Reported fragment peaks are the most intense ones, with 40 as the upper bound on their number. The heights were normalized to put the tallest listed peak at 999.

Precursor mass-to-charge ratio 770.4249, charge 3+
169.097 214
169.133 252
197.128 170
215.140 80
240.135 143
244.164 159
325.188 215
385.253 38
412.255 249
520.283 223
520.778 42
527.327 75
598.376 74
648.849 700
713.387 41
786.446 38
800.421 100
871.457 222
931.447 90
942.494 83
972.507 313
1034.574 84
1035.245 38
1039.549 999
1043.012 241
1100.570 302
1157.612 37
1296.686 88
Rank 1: ALFDLGNAEIILPAASDAAAPLR (0.90)
Molecular formula: C104H169N27O32
Theoretical neutral mass: 2308.2427 Da
Bond coverage: 9 of 22
Organism: Pseudomonas putida
Residues whose order the peaks leave open: A1-E9, D17-A18, P21-R23
Ions assigned: [(240.14, "PAA internal"), (385.25, "y3"), (527.33, "y5"), (713.39, "y7"), (800.42, "y8"), (871.46, "y9"), (931.45, "b9"), (942.49, "y10"), (1039.55, "y11"), (1157.61, "b11")]

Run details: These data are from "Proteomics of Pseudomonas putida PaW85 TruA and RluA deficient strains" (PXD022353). In terms of species, the sample is from Pseudomonas putida KT2440. Sample details: strain: PaW85 (KT2440 isogenic); material: whole cells; genotype: truA deletion; medium: M9 glucose + casamino acids; time: mid-log phase. The peptides come from proteins digested with trypsin. Measurements were performed with LTQ Orbitrap XL as the instrument.